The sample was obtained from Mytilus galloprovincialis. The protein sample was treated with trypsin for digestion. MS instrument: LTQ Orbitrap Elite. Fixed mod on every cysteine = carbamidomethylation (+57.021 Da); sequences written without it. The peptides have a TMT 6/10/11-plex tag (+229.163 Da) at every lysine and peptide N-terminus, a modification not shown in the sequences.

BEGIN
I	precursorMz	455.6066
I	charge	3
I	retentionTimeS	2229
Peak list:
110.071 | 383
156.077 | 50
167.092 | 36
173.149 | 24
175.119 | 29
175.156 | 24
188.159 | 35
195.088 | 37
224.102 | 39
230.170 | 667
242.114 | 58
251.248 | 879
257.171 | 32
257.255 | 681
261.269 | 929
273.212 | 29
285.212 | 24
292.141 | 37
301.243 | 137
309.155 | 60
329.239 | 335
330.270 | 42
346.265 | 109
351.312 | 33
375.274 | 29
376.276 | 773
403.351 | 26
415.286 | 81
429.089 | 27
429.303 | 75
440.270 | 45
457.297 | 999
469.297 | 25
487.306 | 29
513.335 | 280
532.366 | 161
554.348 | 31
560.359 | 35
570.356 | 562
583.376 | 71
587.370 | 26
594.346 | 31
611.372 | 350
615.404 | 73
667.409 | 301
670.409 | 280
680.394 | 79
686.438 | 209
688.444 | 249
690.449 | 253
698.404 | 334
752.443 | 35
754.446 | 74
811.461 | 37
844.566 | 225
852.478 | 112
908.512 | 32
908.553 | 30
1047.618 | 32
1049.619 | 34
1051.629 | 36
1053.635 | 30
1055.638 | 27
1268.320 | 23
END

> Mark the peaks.
376.276 y(1), 513.335 y(2), 257.171 y(2)(2+), 570.356 y(3), 667.409 y(4), 754.446 y(5), 811.461 y(6), 908.512 y(7), 329.239 b(1), 457.297 b(2), 554.348 b(3), 611.372 b(4), 698.404 b(5), 852.478 b(7), 440.270 b(2)-NH3, 594.346 b(4)-NH3, 680.394 b(5)-H2O, 301.243 a(1), 429.303 a(2), 583.376 a(4), 670.409 a(5), 167.092 internal-GH-CO, 195.088 internal-GH, 224.102 internal-PGS-H2O, 242.114 internal-PGS, 292.141 internal-PGH, 110.071 immonium H, 230.170 tag ion

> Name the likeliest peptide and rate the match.
VQPGSPGHK
How sure: 0.99
Alternatives: nothing close

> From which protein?
PDZ GRASP-type domain-containing protein (MGAL_10B008365, A0A8B6BRR1), residues 22 to 30.

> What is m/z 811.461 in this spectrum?
The ion observed at m/z 811.461 is y(6). It represents the last 6 residues (GSPGHK), charge 1+.

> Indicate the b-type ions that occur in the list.
b1, b2, b3, b4, b5 and b7.

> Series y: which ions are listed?
y1, y2, y3, y4, y5, y6 and y7.